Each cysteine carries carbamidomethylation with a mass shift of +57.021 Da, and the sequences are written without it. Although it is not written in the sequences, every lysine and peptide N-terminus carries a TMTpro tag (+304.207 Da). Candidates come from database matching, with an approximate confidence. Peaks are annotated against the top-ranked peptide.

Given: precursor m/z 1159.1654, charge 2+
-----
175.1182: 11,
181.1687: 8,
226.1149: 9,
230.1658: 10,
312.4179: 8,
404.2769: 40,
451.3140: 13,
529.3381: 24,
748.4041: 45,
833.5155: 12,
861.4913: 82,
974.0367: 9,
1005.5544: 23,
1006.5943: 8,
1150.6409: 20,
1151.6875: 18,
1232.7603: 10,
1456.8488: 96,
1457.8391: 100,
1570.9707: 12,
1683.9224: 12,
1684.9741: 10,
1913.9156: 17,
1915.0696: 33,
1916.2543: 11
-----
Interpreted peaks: {"175.1182": "y(1) +R", "529.3381": "y(5)", "1005.5544": "y(9)", "1456.8488": "y(13)", "1683.9224": "y(15) +NI", "404.2769": "b(1) +V", "748.4041": "b(4) +TEN", "861.4913": "b(5) +I", "1150.6409": "p-NH3^2+", "226.1149": "int PQ"}
Best hit: VTENIPQIISFIEGIIAR
Probability: 90%
Mods: only the fixed ones
Calculated mass: 2316.3378 Da
Explained intensity: 57%
Stretches of unproven order: T2-E3, P6-I9, S10-E13, G14-A17

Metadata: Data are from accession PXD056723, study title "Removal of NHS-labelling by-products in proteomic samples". The study's record names Homo sapiens and Bos taurus. Sample details: strain: Expi293; material: cell line tryptic peptides; treatment: Tris quench. The peptides result from digestion with trypsin. The instrument was Orbitrap Ascend, and the fragmentation method was HCD.